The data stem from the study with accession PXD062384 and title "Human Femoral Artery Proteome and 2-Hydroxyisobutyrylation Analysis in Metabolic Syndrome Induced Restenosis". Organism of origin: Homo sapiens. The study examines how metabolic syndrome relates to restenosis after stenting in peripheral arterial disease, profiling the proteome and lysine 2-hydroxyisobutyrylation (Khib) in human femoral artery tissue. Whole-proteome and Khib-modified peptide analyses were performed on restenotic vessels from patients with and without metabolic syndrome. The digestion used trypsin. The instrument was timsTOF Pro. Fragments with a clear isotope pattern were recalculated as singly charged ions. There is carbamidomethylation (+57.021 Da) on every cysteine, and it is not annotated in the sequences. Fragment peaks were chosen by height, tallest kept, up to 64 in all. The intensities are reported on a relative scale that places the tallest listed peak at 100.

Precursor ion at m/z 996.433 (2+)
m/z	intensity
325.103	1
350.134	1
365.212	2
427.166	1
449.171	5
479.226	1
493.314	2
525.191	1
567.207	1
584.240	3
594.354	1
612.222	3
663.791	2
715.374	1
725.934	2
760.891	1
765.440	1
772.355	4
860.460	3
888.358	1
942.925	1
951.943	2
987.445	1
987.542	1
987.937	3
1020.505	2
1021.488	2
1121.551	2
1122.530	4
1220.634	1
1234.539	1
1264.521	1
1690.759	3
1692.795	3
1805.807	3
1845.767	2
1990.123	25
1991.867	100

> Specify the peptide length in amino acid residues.
It contains 16 residues.

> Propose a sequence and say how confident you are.
1. GEDFYCVTCHETKFAK | 99%

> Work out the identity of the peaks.
365.21 (y3) | 449.17 (b4) | 493.31 (y4) | 584.24 (a5) | 594.35 (y5) | 612.22 (b5) | 772.36 (y12++) | 860.46 (y7) | 987.45 (precursor-H2O++) | 987.94 (precursor-NH3++) | 1020.51 (y8) | 1121.55 (y9) | 1690.76 (y13) | 1805.81 (y14) | 1845.77 (b15) | 1991.87 (precursor)

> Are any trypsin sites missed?
Yes: after K13 (1 in all).